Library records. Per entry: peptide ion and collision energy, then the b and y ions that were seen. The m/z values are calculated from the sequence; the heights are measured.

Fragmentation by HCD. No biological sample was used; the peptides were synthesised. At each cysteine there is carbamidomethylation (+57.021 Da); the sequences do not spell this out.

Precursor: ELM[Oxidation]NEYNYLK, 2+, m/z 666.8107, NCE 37
[147.113, 1.00] [y1]
[260.197, 0.76] [y2]
[423.260, 0.63] [y3]
[700.366, 0.59] [y5]
[537.303, 0.57] [y4]
[943.452, 0.37] [y7]
[243.134, 0.24] [b2]
[829.409, 0.24] [y6]
[390.169, 0.08] [b3]
[1090.487, 0.06] [y8]
[633.255, 0.04] [b5]
[796.318, 0.02] [b6]
[545.747, 0.01] [y8 2+]

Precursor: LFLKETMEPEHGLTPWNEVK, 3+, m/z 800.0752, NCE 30
[261.160, 1.00] [b2]
[772.399, 0.62] [y6]
[703.857, 0.45] [y12 2+]
[1043.552, 0.41] [y9]
[948.943, 0.41] [y16 2+]
[1012.991, 0.40] [y17 2+]
[590.809, 0.38] [y10 2+]
[246.181, 0.36] [y2]
[147.113, 0.29] [y1]
[873.446, 0.27] [y7]
[884.422, 0.26] [y15 2+]
[1069.533, 0.23] [y18 2+]
[992.512, 0.20] [b8]
[678.337, 0.16] [b11 2+]
[1406.706, 0.16] [y12]
[706.848, 0.16] [b12 2+]
[813.913, 0.15] [b14 2+]
[631.381, 0.15] [b5]
[763.390, 0.13] [b13 2+]
[374.244, 0.12] [b3]
[1218.608, 0.12] [b10]
[489.267, 0.12] [y4]
[986.531, 0.11] [y8]
[1077.022, 0.11] [b18 2+]
[833.898, 0.10] [y14 2+]
[1180.611, 0.09] [y10]
[768.378, 0.09] [y13 2+]
[955.479, 0.07] [b16 2+]
[375.224, 0.06] [y3]
[675.346, 0.06] [y5]
[1012.501, 0.06] [b17 2+]
[863.470, 0.05] [b7]
[502.339, 0.04] [b4]
[1309.654, 0.03] [y11]
[862.440, 0.02] [b15 2+]
[655.330, 0.02] [y11 2+]
[1535.749, 0.02] [y13]
[386.703, 0.02] [y6 2+]

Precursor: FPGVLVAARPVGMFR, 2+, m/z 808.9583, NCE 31
[175.119, 1.00] [y1]
[735.424, 0.45] [y14 2+]
[706.370, 0.40] [y6]
[401.218, 0.36] [b4]
[1442.798, 0.30] [b14]
[302.150, 0.28] [b3]
[686.898, 0.24] [y13 2+]
[911.546, 0.21] [b9]
[514.302, 0.20] [b5]
[1004.546, 0.20] [y9]
[245.128, 0.15] [b2]

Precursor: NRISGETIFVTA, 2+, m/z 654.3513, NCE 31
[871.463, 1.00] [b8]
[1018.532, 0.93] [b9]
[191.103, 0.51] [y2]
[758.379, 0.44] [b7]
[1117.600, 0.40] [b10]
[657.331, 0.09] [b6]
[436.235, 0.08] [b8 2+]
[379.693, 0.07] [b7 2+]
[609.828, 0.07] [b11 2+]
[509.769, 0.06] [b9 2+]
[290.171, 0.05] [y3]
[271.151, 0.02] [b2]
[471.267, 0.01] [b4]
[437.239, 0.01] [y4]
[384.235, 0.01] [b3]
[559.304, 0.01] [b10 2+]
[528.289, 0.01] [b5]

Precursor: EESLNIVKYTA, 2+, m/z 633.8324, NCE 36
[482.261, 1.00] [y4]
[259.092, 0.64] [b2]
[191.103, 0.56] [y2]
[581.329, 0.54] [y5]
[346.124, 0.31] [b3]
[354.166, 0.21] [y3]
[808.456, 0.16] [y7]
[686.336, 0.12] [b6]
[694.413, 0.12] [y6]
[573.251, 0.10] [b5]
[459.209, 0.05] [b4]
[785.404, 0.04] [b7]
[1076.562, 0.03] [b9]
[1008.572, 0.03] [y9]
[921.540, 0.02] [y8]